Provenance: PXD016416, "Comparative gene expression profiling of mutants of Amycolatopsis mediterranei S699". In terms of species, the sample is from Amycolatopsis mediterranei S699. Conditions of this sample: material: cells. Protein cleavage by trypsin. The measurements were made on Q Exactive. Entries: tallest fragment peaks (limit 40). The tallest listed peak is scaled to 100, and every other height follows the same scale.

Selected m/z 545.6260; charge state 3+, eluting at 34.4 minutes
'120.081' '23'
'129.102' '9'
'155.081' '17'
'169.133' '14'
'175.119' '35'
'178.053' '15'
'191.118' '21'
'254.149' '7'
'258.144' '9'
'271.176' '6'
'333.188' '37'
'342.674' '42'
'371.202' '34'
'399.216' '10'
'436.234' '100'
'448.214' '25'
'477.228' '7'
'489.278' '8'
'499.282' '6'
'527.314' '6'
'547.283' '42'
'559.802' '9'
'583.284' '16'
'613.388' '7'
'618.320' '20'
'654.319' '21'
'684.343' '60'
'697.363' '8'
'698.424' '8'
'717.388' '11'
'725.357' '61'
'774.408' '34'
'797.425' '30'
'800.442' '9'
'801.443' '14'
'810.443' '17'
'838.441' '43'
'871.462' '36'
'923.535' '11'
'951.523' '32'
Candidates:
#1 RVDPDAAIIHVDGTR: 99%
Formula: C69H115N23O23; Theoretical neutral mass: 1633.8536 Da; Intensity explained: 60%; Bonds covered: 10 of 14; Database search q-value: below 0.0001; Protein match: Pseudouridine synthase (RAM_30800, A0A9R0P1Q4); Measured neutral mass: 1633.856 Da
Peak labels:
* 120.08 = b2-NH3++
* 175.12 = y1
* 333.19 = y3
* 342.67 = y6++
* 371.20 = b3
* 399.22 = y7++
* 448.21 = y4
* 547.28 = y5
* 583.28 = b5
* 654.32 = b6
* 684.34 = y6
* 697.36 = a7
* 725.36 = b7
* 797.43 = y7
* 810.44 = a8
* 838.44 = b8
* 923.54 = a9
* 951.52 = b9